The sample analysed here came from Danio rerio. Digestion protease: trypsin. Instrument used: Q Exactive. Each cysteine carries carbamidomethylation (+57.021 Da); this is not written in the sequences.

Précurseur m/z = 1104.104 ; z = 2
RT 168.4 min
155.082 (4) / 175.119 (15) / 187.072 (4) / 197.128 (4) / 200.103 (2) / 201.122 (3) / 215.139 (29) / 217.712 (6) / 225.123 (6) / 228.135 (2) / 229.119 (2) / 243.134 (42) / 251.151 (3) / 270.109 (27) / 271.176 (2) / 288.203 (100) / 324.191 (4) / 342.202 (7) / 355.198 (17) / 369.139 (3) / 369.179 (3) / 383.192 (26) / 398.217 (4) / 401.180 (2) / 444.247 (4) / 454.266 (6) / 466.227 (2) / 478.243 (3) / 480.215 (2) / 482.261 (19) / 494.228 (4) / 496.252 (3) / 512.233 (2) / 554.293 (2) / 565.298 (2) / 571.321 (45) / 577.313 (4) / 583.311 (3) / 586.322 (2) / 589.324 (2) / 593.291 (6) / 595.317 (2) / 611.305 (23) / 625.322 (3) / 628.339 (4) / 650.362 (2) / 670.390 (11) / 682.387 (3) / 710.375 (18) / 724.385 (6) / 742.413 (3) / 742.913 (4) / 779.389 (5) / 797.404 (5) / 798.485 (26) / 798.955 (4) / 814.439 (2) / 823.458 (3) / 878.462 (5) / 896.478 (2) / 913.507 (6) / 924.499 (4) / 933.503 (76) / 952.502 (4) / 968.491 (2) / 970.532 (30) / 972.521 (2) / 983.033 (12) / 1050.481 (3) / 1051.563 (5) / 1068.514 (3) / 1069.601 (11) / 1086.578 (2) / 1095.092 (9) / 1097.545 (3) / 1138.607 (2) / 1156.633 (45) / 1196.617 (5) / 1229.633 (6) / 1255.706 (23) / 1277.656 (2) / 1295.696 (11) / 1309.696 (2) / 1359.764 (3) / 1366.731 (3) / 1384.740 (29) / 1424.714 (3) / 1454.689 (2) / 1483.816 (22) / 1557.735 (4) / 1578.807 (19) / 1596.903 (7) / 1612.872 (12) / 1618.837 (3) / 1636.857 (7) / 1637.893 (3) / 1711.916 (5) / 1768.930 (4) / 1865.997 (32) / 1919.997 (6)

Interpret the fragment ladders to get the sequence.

The precursor's neutral mass is 2206.193 Da, given m/z 1104.104 and charge 2+.

Take water plus a proton (19.018) as the start and read the y series from the C-terminus:
y1 175.119: +156.101 = R
y2 288.203: +113.084 = L/I
y ion 571.321: +283.118 = a mass that would fit P + W
y ion 670.390: +99.069 = V
y ion 798.485: +128.095 = K
y ion 913.507: +115.022 = D
y ion 970.532: +57.025 = G
y ion 1069.601: +99.069 = V
y ion 1156.633: +87.032 = S
y ion 1255.706: +99.073 = V
y ion 1384.740: +129.034 = E
y ion 1483.816: +99.076 = V
y ion 1596.903: +113.087 = L/I
y ion 1711.916: +115.013 = D
y ion 1768.930: +57.014 = G
y ion 1865.997: +97.067 = P
Last y ion to whole peptide (MH+): 341.20 = a gap that this step does not resolve

Series: b; read from: N-terminus; start: a proton (1.007):
b2 243.134: +242.127 = a mass that would fit E + L/I, or K + N
b3 342.202: +99.068 = V
b ion 611.305: +269.103 = a gap that this step does not resolve
b ion 724.385: +113.080 = L/I
b ion 823.458: +99.073 = V
b ion 952.502: +129.044 = E
b ion 1051.563: +99.061 = V
b ion 1138.607: +87.044 = S
b ion 1919.997: +781.390 = a gap that this step does not resolve
From: last b ion; to: whole peptide (MH+ - H2O); difference: 269.19 = a mass that would fit L/I + R

From these steps alone: <gap 242.127>VPGDLVEVSVGDKV<gap 283.118>LR. L is written for L/I.

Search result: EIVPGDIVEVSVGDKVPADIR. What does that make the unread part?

- EI: calculated 242.127, observed 242.127
- PAD: calculated 283.117, observed 283.118
The peptide's calculated mass is 2206.185 Da.

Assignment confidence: 99%
Annotated peaks: 175.119 = y1 +R; 288.203 = y2 +I; 571.321 = y5 +PAD; 670.390 = y6 +V; 798.485 = y7 +K; 913.507 = y8 +D; 970.532 = y9 +G; 1069.601 = y10 +V; 1156.633 = y11 +S; 1255.706 = y12 +V; 1384.740 = y13 +E; 1483.816 = y14 +V; 742.413 = y14^2; 1596.903 = y15 +I; 798.955 = y15^2; 1711.916 = y16 +D; 1768.930 = y17 +G; 1865.997 = y18 +P; 933.503 = y18^2; 983.033 = y19^2 +V; 243.134 = b2 +EI; 342.202 = b3 +V; 611.305 = b6 +PGD; 724.385 = b7 +I; 823.458 = b8 +V; 952.502 = b9 +E; 1051.563 = b10 +V; 1138.607 = b11 +S; 1919.997 = b19; 271.176 = y2-17; 554.293 = y5-17; 896.478 = y8-17; 1366.731 = y13-18; 924.499 = y18-18^2; 225.123 = b2-18; 324.191 = b3-18; 593.291 = b6-18; 215.139 = a2; 583.311 = a6; 1095.092 = prec-18^2; 155.082 = PG internal; 187.072 = AD internal; 197.128 = VP internal; 201.122 = DI-28 internal; 229.119 = DI internal; 270.109 = PGD internal; 369.179 = VPGD internal; 383.192 = PGDI internal; 482.261 = PGDIV internal; 742.913 = y14^2 iso1